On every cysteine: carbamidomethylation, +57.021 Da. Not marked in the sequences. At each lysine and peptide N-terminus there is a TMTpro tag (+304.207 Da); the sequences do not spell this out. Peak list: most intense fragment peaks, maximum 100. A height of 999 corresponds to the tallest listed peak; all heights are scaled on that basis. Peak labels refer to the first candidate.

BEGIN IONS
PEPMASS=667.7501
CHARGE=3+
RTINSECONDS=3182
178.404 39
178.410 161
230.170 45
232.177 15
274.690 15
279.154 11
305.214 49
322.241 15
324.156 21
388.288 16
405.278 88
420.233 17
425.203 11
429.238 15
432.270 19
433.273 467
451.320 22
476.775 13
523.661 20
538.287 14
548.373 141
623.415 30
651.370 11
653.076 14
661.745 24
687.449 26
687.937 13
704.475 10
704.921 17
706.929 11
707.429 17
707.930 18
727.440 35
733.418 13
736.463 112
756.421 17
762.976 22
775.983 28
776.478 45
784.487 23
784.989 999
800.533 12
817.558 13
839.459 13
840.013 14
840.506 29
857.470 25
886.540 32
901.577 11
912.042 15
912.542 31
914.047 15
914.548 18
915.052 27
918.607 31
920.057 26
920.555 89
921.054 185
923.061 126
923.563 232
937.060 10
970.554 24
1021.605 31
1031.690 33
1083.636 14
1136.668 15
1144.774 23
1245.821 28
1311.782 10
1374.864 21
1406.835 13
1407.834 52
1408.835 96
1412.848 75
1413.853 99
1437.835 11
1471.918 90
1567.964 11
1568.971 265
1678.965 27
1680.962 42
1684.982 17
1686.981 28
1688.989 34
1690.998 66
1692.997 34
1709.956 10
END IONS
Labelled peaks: 274.690 (y2^2), 305.214 (cleaved tag), 324.156 (int(PPE)), 405.278 (a1), 425.203 (int(PPET)), 433.273 (b1), 451.320 (y1), 523.661 (y11^3), 538.287 (int(PPETL)), 548.373 (y2), 623.415 (y8^2), 651.370 (int(PPETLL)), 661.745 (prec-18^3), 687.449 (y3-17), 687.937 (y9^2), 704.475 (y3), 727.440 (b10^2), 736.463 (y10^2), 756.421 (b4), 775.983 (y11-18^2), 776.478 (y11-17^2), 784.989 (y11^2), 800.533 (y4-17), 817.558 (y4), 839.459 (b5-18), 857.470 (b5), 901.577 (y5-17), 918.607 (y5), 970.554 (b6), 1031.690 (y6), 1083.636 (b7), 1144.774 (y7), 1245.821 (y8), 1374.864 (y9), 1471.918 (y10), 1568.971 (y11)
What it could be: {"QPPETLLTLRPK": "99%"}
Chemical formula: C79[13C]14H159N19[15N]4O24
Monoisotopic mass: 2000.2279 Da
Explained intensity: 58%
Bonds covered: 11 of 11
Measured neutral mass: 2000.228 Da

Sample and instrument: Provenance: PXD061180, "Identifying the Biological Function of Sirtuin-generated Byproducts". Source species: Homo sapiens. Conditions of this sample: strain: HCT116; material: cell lysate; extract: soluble fraction after 48-58 °C heat gradient; multiplexed treatments: water control, O-acetyl-ADP-ribose, ADP-ribose, nicotinamide, NAD, AMP (1 mM each). Cleaved with trypsin. Instrument and fragmentation method: Orbitrap Fusion Lumos, HCD.